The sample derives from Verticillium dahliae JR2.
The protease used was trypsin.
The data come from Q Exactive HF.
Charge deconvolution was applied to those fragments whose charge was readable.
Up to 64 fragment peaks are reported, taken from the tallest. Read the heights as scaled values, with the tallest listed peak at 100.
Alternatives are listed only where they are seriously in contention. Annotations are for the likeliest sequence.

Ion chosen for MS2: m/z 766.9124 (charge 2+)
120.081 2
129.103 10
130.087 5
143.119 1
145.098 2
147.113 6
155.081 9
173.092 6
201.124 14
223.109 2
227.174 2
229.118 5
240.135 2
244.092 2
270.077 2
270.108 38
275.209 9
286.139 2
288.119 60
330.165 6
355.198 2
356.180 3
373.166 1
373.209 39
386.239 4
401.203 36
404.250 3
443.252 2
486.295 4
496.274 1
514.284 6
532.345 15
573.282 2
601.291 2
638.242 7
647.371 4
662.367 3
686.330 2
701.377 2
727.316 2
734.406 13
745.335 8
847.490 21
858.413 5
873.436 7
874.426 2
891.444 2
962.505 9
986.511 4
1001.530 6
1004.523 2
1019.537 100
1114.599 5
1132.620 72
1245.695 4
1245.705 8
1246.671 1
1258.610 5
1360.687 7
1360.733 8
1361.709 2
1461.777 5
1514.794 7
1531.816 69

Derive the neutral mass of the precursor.
1531.810 Da, found by subtracting 1.00728 from the m/z and multiplying the difference by 2.

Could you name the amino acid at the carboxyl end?
Residue: lysine (K).

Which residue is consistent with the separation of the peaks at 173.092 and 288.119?
Delta = 115.027; match: aspartate (D) (residue mass 115.027).

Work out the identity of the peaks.
147.113 = y1 | 275.209 = y2 | 404.250 = y3 | 532.345 = y4 | 647.371 = y5 | 734.406 = y6 | 847.490 = y7 | 1019.537 = y9 | 1132.620 = y10 | 1245.705 = y11 | 1360.733 = y12 | 1461.777 = y13 | 173.092 = b2 | 288.119 = b3 | 401.203 = b4 | 514.284 = b5 | 686.330 = b7 | 1258.610 = b12 | 129.103 = y1-H2O | 130.087 = y1-NH3 | 386.239 = y3-H2O | 1001.530 = y9-H2O | 155.081 = b2-H2O | 270.108 = b3-H2O | 496.274 = b5-H2O | 145.098 = a2 | 373.209 = a4 | 486.295 = a5 | 201.124 = int. LS | 227.174 = int. IL | 229.118 = int. DI | 286.139 = int. LGD | 330.165 = int. TDI | 443.252 = int. TDIL

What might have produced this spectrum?
1) ATDILGDLSDKEKK (99%)

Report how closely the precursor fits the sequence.
Taking 766.9120 as the calculated m/z, the error equals +0.6 ppm.

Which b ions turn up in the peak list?
b2, b3, b4, b5, b7 and b12.